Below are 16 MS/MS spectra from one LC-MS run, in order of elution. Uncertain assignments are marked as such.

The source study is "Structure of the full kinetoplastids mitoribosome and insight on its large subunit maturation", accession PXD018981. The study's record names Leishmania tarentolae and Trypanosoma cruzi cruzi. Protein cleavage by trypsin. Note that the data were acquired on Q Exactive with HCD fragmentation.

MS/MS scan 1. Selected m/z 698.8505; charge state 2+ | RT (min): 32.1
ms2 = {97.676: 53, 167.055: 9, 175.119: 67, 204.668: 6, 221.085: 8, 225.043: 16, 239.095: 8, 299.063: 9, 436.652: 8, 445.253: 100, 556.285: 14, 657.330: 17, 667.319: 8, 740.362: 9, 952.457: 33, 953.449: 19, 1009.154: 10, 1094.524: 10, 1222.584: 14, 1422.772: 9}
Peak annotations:
175.119 → y1
445.253 → y4
657.330 → y6
556.285 → y11++
952.457 → b10
1094.524 → b12
1222.584 → b13
Plausible peptides:
* LGDGPGSRPDAAQR (probable)
Precursor mass error: +0.7 ppm
Cleavages seen: 5 of 13
Taxon: Leishmania tarentolae

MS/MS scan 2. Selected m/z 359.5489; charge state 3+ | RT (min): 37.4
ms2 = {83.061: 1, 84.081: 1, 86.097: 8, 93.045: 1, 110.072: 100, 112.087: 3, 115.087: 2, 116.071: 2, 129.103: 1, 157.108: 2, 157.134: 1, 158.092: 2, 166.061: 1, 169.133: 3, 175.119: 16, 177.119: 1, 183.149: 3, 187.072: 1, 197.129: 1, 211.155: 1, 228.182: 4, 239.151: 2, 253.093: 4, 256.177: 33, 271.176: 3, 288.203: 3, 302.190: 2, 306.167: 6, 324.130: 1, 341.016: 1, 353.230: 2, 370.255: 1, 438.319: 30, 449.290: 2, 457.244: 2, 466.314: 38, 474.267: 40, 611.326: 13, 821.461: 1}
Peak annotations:
175.119 → y1
288.203 → y2
474.267 → y4
611.326 → y5
306.167 → y5++
821.461 → y7
256.177 → b2
353.230 → b3
177.119 → b3++
466.314 → b4
302.190 → b5++
157.108 → y1-H2O
158.092 → y1-NH3
271.176 → y2-NH3
457.244 → y4-NH3
239.151 → b2-NH3
449.290 → b4-NH3
228.182 → a2
438.319 → a4
169.133 → internal VP-CO
187.072 → internal DA
197.129 → internal VP
253.093 → internal HD
324.130 → internal HDA
86.097 → L/I immonium
110.072 → H immonium
112.087 → R-NH3 immonium
Plausible peptides:
* RVPIHDAIR (secure)
Precursor mass error: -0.2 ppm
Cleavages seen: 6 of 8
Taxon: Leishmania tarentolae

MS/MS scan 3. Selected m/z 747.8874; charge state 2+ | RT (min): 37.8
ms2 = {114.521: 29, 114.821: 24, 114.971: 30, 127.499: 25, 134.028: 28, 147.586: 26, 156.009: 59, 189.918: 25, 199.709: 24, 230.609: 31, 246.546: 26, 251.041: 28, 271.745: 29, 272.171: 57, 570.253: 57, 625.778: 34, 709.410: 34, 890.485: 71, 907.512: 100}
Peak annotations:
272.171 → y2
709.410 → y6
907.512 → y8
890.485 → y8-NH3
570.253 → b7-H2O
Plausible peptides:
* SGSPSTAPTPPSRPR (uncertain)

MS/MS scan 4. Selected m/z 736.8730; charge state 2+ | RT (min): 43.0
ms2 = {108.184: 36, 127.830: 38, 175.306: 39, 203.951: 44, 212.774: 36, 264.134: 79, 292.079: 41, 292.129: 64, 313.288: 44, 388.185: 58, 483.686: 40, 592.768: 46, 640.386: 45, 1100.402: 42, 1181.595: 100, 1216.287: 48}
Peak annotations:
1181.595 → y9
292.129 → b2
388.185 → b3-NH3
264.134 → a2
Plausible peptides:
* QYLEESEKYRK (uncertain)

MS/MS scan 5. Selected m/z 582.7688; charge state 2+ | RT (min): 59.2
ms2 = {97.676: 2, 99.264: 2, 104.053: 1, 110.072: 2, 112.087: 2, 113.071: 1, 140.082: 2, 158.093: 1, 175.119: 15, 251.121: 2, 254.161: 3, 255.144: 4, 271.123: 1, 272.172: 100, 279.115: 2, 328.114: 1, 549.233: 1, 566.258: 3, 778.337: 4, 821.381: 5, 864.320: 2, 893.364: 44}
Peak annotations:
175.119 → y1
272.172 → y2
279.115 → b2
566.258 → b4
778.337 → b6
893.364 → b7
158.093 → y1-NH3
254.161 → y2-H2O
255.144 → y2-NH3
549.233 → b4-NH3
251.121 → a2
328.114 → internal PDD
104.053 → M immonium
112.087 → R-NH3 immonium
Plausible peptides:
* MFMRPDDPR (secure)
Precursor mass error: +1.3 ppm
Cleavages seen: 5 of 8
Taxon: Leishmania tarentolae

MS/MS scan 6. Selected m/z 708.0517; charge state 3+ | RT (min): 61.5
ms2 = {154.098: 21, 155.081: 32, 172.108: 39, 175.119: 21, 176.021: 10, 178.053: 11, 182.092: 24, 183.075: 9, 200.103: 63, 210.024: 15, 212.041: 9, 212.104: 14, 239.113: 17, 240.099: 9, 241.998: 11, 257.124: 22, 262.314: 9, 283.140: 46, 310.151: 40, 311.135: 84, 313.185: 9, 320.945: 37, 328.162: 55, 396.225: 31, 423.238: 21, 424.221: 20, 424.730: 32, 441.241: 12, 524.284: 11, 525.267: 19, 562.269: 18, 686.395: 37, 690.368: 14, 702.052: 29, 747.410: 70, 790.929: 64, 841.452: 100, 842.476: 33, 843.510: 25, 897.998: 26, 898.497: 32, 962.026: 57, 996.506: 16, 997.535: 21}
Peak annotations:
175.119 → y1
686.395 → y7
747.410 → y15++
790.929 → y16++
841.452 → y17++
897.998 → y18++
962.026 → y20++
997.535 → y21++
200.103 → b2
257.124 → b3
328.162 → b4
441.241 → b5
690.368 → y14-NH3++
182.092 → b2-H2O
183.075 → b2-NH3
239.113 → b3-H2O
240.099 → b3-NH3
310.151 → b4-H2O
311.135 → b4-NH3
423.238 → b5-H2O
424.221 → b5-NH3
524.284 → b6-H2O
525.267 → b6-NH3
172.108 → a2
702.052 → p-H2O+++
313.185 → internal AGAI
898.497 → y18++ 13C
Plausible peptides:
* QAGAITSPPAALRSDAGKAPSR (probable)
Precursor mass error: +2.0 ppm
Cleavages seen: 9 of 21
Taxon: Leishmania tarentolae

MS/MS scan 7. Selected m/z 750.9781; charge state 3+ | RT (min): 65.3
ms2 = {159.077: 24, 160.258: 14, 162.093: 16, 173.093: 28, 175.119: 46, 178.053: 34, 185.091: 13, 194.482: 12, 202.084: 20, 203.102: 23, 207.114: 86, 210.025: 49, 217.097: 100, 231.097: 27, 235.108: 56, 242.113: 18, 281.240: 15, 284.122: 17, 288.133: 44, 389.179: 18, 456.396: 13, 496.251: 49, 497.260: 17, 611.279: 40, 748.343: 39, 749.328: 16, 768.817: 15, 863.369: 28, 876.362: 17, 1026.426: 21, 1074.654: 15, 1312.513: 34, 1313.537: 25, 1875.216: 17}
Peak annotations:
175.119 → y1
496.251 → y4
611.279 → y5
748.343 → y6
863.369 → y7
1026.426 → y8
1312.513 → y11
235.108 → b2
217.097 → b2-H2O
288.133 → b3-H2O
389.179 → b4-H2O
207.114 → a2
159.077 → internal SA
173.093 → internal AT
185.091 → internal TT-H2O
202.084 → internal NS
203.102 → internal TT
231.097 → internal TE
Plausible peptides:
* FSATENSTTGNDYDHDSYAR (probable)
Precursor mass error: +1.2 ppm
Cleavages seen: 8 of 19
Taxon: Leishmania tarentolae

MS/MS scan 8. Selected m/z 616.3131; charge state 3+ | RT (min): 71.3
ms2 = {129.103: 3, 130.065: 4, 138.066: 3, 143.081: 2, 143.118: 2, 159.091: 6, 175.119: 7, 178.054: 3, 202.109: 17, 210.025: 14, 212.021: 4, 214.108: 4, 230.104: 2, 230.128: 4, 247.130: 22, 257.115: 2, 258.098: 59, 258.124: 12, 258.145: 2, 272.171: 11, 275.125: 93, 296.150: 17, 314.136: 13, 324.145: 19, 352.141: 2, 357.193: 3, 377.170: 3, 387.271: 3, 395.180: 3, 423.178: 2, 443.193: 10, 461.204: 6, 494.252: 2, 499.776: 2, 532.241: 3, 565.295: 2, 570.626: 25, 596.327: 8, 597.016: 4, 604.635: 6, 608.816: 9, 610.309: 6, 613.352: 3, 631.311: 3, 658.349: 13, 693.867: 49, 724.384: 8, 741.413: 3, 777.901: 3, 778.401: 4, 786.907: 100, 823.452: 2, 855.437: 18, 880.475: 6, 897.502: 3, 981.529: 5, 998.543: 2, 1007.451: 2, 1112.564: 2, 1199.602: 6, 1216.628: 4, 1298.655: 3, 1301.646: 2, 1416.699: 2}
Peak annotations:
175.119 → y1
272.171 → y2
613.352 → y5
741.413 → y6
897.502 → y8
998.543 → y9
499.776 → y9++
565.295 → y10++
1216.628 → y11
608.816 → y11++
658.349 → y12++
693.867 → y13++
786.907 → y14++
855.437 → y15++
570.626 → y15+++
275.125 → b2
138.066 → b2++
461.204 → b3
532.241 → b4
631.311 → b5
1007.451 → b9
596.327 → y5-NH3
724.384 → y6-NH3
823.452 → y7-NH3
880.475 → y8-NH3
981.529 → y9-NH3
1112.564 → y10-NH3
1199.602 → y11-NH3
1298.655 → y12-NH3
777.901 → y14-H2O++
257.115 → b2-H2O
443.193 → b3-H2O
247.130 → a2
610.309 → p-H2O+++
230.128 → internal WA-CO
258.124 → internal WA
258.145 → internal AVS
296.150 → internal HW-CO
324.145 → internal HW
357.193 → internal WAV
395.180 → internal HWA
494.252 → internal HWAV
159.091 → W immonium
778.401 → y14-H2O++ 13C
Plausible peptides:
* HHWAVSMTGVQGQRPR (secure)
Precursor mass error: +0.3 ppm
Cleavages seen: 13 of 15
Taxon: Leishmania tarentolae

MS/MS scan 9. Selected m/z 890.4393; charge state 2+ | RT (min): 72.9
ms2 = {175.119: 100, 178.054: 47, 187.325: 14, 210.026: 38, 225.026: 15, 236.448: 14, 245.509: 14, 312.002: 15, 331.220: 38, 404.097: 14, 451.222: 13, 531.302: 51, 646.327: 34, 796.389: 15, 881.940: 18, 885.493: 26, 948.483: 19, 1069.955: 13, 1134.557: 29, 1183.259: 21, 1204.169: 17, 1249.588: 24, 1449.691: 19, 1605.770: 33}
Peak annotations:
175.119 → y1
331.220 → y2
531.302 → y4
646.327 → y5
948.483 → b9
1134.557 → b11
1249.588 → b12
1605.770 → b15
796.389 → y14-H2O++
881.940 → p-NH3++
Plausible peptides:
* AVQQALEHAADDAERR (probable)
Precursor mass error: -1.1 ppm
Cleavages seen: 5 of 15
Taxon: Leishmania tarentolae

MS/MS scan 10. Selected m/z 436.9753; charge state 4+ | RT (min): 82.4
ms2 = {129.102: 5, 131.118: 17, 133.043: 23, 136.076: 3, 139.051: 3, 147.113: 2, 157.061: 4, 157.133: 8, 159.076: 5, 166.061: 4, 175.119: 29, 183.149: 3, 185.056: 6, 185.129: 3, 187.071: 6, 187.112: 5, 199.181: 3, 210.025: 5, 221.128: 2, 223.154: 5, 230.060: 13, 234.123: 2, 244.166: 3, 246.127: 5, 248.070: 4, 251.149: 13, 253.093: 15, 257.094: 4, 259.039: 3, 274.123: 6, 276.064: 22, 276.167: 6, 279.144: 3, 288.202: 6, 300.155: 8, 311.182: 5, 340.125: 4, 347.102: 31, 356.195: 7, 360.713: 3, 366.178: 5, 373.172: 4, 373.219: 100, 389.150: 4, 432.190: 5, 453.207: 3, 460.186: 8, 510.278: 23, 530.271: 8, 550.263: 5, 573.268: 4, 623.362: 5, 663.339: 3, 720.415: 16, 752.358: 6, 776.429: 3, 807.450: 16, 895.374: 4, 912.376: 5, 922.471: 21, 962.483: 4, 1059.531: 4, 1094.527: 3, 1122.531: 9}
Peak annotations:
175.119 → y1
276.167 → y2
373.219 → y3
187.112 → y3++
510.278 → y4
623.362 → y5
720.415 → y6
360.713 → y6++
807.450 → y7
922.471 → y8
1059.531 → y9
530.271 → y9++
274.123 → b2
389.150 → b3
460.186 → b4
573.268 → b5
1122.531 → b10
356.195 → y3-NH3
246.127 → a2
432.190 → a4
1094.527 → a10
157.133 → internal AL-CO
159.076 → internal DA-CO
185.129 → internal AL
187.071 → internal DA
223.154 → internal LH-CO
248.070 → internal C[+57.0215]D-CO
251.149 → internal LH
253.093 → internal HD
276.064 → internal C[+57.0215]D
300.155 → internal DAL
340.125 → internal HDS
347.102 → internal C[+57.0215]DA
366.178 → internal LHD
453.207 → internal LHDS
133.043 → C(cam) immonium
Plausible peptides:
* IC[+57.0215]DALLHDSPLHPTR (secure)
Precursor mass error: -0.3 ppm
Cleavages seen: 13 of 14
Taxon: Leishmania tarentolae

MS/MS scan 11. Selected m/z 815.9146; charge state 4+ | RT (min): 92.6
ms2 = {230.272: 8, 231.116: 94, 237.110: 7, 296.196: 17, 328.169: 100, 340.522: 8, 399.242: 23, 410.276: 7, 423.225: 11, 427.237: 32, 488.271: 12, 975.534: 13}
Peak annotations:
975.534 → y9
488.271 → y9++
231.116 → b2
328.169 → b3
427.237 → b4
399.242 → a4
Plausible peptides:
* VMPVPPPPPATTASEQRDDLADNRGLSATTR (uncertain)

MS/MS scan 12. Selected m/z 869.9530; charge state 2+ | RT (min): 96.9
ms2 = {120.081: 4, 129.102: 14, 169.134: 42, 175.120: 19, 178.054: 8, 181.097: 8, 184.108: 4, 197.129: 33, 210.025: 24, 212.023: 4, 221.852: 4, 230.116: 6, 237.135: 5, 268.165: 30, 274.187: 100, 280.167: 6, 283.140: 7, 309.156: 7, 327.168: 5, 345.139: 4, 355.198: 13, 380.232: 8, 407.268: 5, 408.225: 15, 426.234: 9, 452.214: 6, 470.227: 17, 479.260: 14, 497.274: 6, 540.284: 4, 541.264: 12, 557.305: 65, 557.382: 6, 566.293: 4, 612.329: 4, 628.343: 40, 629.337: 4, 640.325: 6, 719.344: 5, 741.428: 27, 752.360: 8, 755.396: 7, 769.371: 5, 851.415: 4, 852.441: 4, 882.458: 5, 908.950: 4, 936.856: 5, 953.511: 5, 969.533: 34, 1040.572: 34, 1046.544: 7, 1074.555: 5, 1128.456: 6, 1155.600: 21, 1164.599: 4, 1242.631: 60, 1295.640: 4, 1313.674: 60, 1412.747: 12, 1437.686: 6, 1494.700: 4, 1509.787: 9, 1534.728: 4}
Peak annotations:
175.120 → y1
274.187 → y2
557.305 → y5
628.343 → y6
741.428 → y7
969.533 → y9
1040.572 → y10
1155.600 → y11
1242.631 → y12
1313.674 → y13
1412.747 → y14
1509.787 → y15
755.396 → y15++
230.116 → b3
327.168 → b4
426.234 → b5
497.274 → b6
540.284 → y5-NH3
1295.640 → y13-H2O
309.156 → b4-H2O
408.225 → b5-H2O
479.260 → b6-H2O
566.293 → b7-H2O
752.360 → b9-H2O
851.415 → b10-H2O
1164.599 → b13-H2O
169.134 → internal PV-CO
197.129 → internal PV
268.165 → internal PVA
345.139 → internal ASDA
355.198 → internal GTPV
470.227 → internal PVASD
541.264 → internal PVASDA
Plausible peptides:
* AGTPVASDAVELAPADVR (secure)
Precursor mass error: +1.0 ppm
Cleavages seen: 12 of 17
Taxon: Leishmania tarentolae

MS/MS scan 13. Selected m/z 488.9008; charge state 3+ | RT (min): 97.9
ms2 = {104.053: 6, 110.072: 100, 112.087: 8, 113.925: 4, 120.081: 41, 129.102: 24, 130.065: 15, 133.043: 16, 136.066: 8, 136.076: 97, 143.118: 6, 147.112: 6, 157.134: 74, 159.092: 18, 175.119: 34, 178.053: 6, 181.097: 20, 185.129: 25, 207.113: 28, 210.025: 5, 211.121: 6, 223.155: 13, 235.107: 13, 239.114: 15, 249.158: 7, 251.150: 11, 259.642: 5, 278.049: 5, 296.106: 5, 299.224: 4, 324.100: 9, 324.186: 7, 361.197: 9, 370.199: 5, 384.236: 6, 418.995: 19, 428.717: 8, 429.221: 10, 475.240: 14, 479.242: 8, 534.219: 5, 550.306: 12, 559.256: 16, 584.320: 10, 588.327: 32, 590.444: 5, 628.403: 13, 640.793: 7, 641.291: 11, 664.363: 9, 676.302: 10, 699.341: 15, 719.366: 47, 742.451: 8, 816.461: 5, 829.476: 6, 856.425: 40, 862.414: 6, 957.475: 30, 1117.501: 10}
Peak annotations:
175.119 → y1
361.197 → y2
475.240 → y3
588.327 → y4
719.366 → y5
856.425 → y6
428.717 → y6++
957.475 → y7
479.242 → y7++
1117.501 → y8
559.256 → y8++
640.793 → y9++
676.302 → y10++
185.129 → b2
157.134 → a2
207.113 → internal AY-CO
211.121 → internal TH-CO
235.107 → internal AY
239.114 → internal TH
296.106 → internal YC[+57.0215]-CO
324.100 → internal YC[+57.0215]
104.053 → M immonium
110.072 → H immonium
112.087 → R-NH3 immonium
133.043 → C(cam) immonium
136.076 → Y immonium
159.092 → W immonium
Plausible peptides:
* LAYC[+57.0215]THMLNWR (secure)
Precursor mass error: +0.2 ppm
Cleavages seen: 10 of 10
Taxon: Leishmania tarentolae

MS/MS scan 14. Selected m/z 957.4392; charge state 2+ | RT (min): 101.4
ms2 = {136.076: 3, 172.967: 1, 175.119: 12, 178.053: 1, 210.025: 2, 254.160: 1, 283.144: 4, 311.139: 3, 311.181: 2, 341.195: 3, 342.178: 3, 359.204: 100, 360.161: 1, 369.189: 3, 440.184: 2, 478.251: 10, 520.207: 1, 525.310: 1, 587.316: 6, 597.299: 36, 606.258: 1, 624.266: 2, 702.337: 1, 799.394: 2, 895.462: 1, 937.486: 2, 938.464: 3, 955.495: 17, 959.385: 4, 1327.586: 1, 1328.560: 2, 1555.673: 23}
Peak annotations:
175.119 → y1
359.204 → y3
587.316 → y5
702.337 → y6
955.495 → y8
478.251 → y8++
311.139 → b2
440.184 → b3
959.385 → b8
1555.673 → b13
341.195 → y3-H2O
342.178 → y3-NH3
937.486 → y8-H2O
938.464 → y8-NH3
624.266 → b5-H2O
283.144 → a2
254.160 → internal PR
369.189 → internal DPR
597.299 → internal PRDLD
136.076 → Y immonium
Plausible peptides:
* YFETTMADPRDLDPSR (probable)
Precursor mass error: +0.7 ppm
Cleavages seen: 7 of 15
Taxon: Leishmania tarentolae

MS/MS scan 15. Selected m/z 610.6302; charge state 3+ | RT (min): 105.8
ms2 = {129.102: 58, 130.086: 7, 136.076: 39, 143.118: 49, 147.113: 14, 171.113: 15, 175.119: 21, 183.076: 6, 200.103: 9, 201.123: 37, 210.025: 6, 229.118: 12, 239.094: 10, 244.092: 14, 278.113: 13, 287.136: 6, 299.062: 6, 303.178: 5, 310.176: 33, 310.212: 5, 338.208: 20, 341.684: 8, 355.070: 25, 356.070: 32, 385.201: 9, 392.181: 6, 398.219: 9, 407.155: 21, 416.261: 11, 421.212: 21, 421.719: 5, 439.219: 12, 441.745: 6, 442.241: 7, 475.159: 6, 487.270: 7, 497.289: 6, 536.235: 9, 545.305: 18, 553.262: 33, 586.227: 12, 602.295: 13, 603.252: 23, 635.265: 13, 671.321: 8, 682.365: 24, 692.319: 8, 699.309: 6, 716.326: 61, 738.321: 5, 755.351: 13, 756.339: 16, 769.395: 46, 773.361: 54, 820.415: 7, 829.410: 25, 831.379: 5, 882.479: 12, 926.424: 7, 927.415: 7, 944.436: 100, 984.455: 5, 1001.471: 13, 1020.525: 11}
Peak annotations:
147.113 → y1
310.176 → y2
439.219 → y3
553.262 → y4
829.410 → y6
944.436 → y7
171.113 → b2
487.270 → b5
602.295 → b6
773.361 → b8
1001.471 → b10
129.102 → y1-H2O
130.086 → y1-NH3
421.212 → y3-H2O
536.235 → y4-NH3
926.424 → y7-H2O
927.415 → y7-NH3
699.309 → b7-NH3
755.351 → b8-H2O
756.339 → b8-NH3
143.118 → a2
201.123 → internal ID-CO
229.118 → internal ID
244.092 → internal NE
278.113 → internal YN
392.181 → internal DLY
407.155 → internal YNE
136.076 → Y immonium
Plausible peptides:
* GLKGMDNGIDLYNEYK (secure)
Precursor mass error: +1.2 ppm
Cleavages seen: 10 of 15
Taxon: Leishmania tarentolae

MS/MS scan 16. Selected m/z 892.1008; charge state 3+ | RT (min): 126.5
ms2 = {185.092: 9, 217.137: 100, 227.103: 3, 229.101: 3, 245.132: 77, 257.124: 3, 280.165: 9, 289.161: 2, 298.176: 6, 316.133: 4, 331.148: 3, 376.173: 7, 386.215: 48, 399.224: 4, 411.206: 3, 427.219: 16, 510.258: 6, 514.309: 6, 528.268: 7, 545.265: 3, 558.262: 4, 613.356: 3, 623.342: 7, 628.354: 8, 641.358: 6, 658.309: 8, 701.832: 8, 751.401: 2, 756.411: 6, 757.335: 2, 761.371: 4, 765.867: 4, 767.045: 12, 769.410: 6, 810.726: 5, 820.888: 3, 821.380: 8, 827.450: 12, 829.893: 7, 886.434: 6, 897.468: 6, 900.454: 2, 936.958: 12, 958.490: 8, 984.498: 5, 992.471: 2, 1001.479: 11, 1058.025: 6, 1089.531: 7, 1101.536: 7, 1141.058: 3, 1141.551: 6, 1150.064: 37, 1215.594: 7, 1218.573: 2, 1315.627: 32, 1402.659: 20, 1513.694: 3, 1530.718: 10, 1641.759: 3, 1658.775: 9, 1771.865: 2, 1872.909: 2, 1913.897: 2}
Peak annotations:
289.161 → y3
386.215 → y4
514.309 → y5
628.354 → y6
756.411 → y7
827.450 → y8
958.490 → y9
1089.531 → y10
545.265 → y10++
1218.573 → y11
1315.627 → y12
1402.659 → y13
701.832 → y13++
1530.718 → y14
765.867 → y14++
1658.775 → y15
829.893 → y15++
1771.865 → y16
886.434 → y16++
1872.909 → y17
936.958 → y17++
1001.479 → y18++
1058.025 → y19++
1101.536 → y20++
1150.064 → y21++
767.045 → y21+++
1215.594 → y22++
810.726 → y22+++
245.132 → b2
376.173 → b3
1513.694 → y14-NH3
1641.759 → y15-NH3
820.888 → y15-H2O++
821.380 → y15-NH3++
992.471 → y18-H2O++
1141.058 → y21-H2O++
1141.551 → y21-NH3++
217.137 → a2
185.092 → internal PS
227.103 → internal PE
229.101 → internal MP
257.124 → internal QQ
280.165 → internal PSL-H2O
298.176 → internal PSL
316.133 → internal MPS
427.219 → internal PSLE
528.268 → internal PSLET
Plausible peptides:
* MIMPSLETLQQSPEMMAQNKPGGR (secure)
Precursor mass error: +2.2 ppm
Cleavages seen: 20 of 23
Taxon: Leishmania tarentolae